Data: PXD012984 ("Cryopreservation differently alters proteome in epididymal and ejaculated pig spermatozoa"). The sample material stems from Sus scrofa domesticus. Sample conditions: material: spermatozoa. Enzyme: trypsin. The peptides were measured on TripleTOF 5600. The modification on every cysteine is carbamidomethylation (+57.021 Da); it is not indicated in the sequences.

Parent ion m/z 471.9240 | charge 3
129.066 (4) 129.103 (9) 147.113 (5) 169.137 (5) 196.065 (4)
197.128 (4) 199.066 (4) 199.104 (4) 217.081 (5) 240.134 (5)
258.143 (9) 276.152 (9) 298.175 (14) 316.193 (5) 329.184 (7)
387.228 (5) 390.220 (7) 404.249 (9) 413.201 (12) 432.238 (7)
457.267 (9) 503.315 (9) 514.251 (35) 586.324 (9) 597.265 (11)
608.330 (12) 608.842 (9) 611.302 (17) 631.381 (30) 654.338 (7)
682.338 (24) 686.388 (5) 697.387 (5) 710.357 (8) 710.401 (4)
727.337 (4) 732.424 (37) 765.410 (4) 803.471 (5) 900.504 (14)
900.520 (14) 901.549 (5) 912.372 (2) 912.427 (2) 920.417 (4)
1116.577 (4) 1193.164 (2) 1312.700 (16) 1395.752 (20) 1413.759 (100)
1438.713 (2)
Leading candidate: TPVTDPATGAVKEK 99%
Chemical formula: C61H104N16O22; Matched intensity: 71%; Bond coverage: 11 of 13; Protein match: Very long-chain specific acyl-CoA dehydrogenase, mitochondrial (ACADVL, A0A0B8RTA8); Residues: 262-275
Annotation: y1 +K 147.113; y2 +E 276.152; y3 +K 404.249; y4 +V 503.315; y6 +GA 631.381; y6++ 316.193; y7 +T 732.424; y8 +A 803.471; y9 +P 900.520; y11 +TD 1116.577; y12++ +V 608.330; y13 +P 1312.700; b2 +TP 199.104; b3 +V 298.175; b5 +TD 514.251; b6 +P 611.302; b7 +A 682.338; y1-H2O 129.103; y2-H2O 258.143; y3-NH3 387.228; prec 1413.759; int(GA) 129.066; int(PV) 197.128; int(TD) 217.081; int(PVTD) 413.201